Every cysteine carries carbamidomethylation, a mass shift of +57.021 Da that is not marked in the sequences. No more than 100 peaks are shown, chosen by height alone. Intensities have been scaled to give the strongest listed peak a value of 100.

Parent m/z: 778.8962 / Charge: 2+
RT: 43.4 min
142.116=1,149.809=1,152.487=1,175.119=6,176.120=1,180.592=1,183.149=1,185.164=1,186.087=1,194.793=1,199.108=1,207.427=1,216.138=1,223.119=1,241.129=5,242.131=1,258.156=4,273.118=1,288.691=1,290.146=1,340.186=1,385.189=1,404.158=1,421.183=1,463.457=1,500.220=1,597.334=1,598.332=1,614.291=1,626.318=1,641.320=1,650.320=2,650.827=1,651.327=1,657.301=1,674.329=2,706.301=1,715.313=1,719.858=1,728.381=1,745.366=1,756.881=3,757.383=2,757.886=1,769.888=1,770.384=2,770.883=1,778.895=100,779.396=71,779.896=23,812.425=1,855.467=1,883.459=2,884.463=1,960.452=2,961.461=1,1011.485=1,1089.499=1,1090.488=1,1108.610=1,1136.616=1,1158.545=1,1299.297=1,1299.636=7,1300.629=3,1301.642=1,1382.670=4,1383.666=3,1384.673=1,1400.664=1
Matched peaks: 175.119 y1 +R, 290.146 y2 +D, 421.183 y3 +M, 674.329 y6 +PGV, 745.366 y7 +A, 960.452 y9 +SQ, 1089.499 y10 +E, 1299.636 y12 +PI, 650.320 y12²⁺, 258.156 b2 +TR, 597.334 b5 +PIE, 812.425 b7 +SQ, 883.459 b8 +A, 1382.670 b13, 273.118 y2-NH3, 404.158 y3-NH3, 657.301 y6-NH3, 641.320 y12-H2O²⁺, 719.858 y13-NH3²⁺, 241.129 b2-NH3, 855.467 a8, 769.888 precursor-H2O²⁺, 770.384 precursor-NH3²⁺, 778.895 precursor²⁺, 340.186 int(PIE), 385.189 int(PGVM), 500.220 int(PGVMD), 626.318 int(PIESQA), 176.120 y1 isotope, 242.131 b2-NH3 isotope, 598.332 b5 isotope, 650.827 y12²⁺ isotope, 651.327 y12²⁺ 2nd isotope, 770.883 precursor-NH3²⁺ isotope, 779.396 precursor²⁺ isotope, 779.896 precursor²⁺ 2nd isotope, 884.463 b8 isotope, 961.461 y9 isotope, 1300.629 y12 isotope, 1301.642 y12 2nd isotope, 1383.666 b13 isotope, 1384.673 b13 2nd isotope
Best hit: TRPIESQAPGVMDR
Estimated confidence: near certain, 99%
Modifications: none
Chemical formula: C64H109N21O22S
Calculated monoisotopic mass: 1555.7777 Da
Explained intensity: 94%
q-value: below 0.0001
Measured neutral mass: 1555.778 Da
Order not fixed by the main ion series: T1-R2, P3-I4, S6-Q7, P9-V11

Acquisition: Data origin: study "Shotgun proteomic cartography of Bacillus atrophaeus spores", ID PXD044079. The origin of the sample is Bacillus atrophaeus ATCC 9372. Sample conditions: strain: ATCC 9372; material: spores; extract: SDS-PAGE single band, trypsin digest. The protease here was trypsin. The instrument used was Q Exactive HF.